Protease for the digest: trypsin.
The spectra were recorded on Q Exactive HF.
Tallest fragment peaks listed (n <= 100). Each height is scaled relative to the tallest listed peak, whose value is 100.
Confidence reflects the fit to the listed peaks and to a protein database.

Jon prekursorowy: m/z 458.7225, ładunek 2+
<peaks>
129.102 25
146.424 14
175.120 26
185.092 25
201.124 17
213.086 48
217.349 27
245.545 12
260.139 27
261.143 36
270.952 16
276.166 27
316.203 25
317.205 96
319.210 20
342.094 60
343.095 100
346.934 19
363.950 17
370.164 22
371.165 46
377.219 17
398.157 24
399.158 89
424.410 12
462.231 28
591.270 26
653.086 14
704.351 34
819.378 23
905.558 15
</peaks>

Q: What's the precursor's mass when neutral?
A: 915.430 Da; that is (m/z − 1.00728) times 2.

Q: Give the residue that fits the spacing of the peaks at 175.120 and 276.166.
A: Gap of 101.046 observed, consistent with residue mass 101.048 for threonine (T).

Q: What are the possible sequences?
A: PDIEGETR [confident, 99%]

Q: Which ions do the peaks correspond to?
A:
b(2)	213.086
y(6)	704.351
y(4)	462.231
y(2)	276.166
y(5)	591.270
y(1)	175.120
a(2)	185.092
y(7)	819.378

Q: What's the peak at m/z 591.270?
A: The ion at m/z 591.270 is y(5), corresponding to the last 5 residues (EGETR), charge 1+.

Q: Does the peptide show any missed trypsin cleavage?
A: No site was missed.

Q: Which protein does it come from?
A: Malate dehydrogenase (CNMCM8927_004956, A0AAN5YW81, Aspergillus lentulus), residues 215 to 222; number of other genes with the same peptide: 3.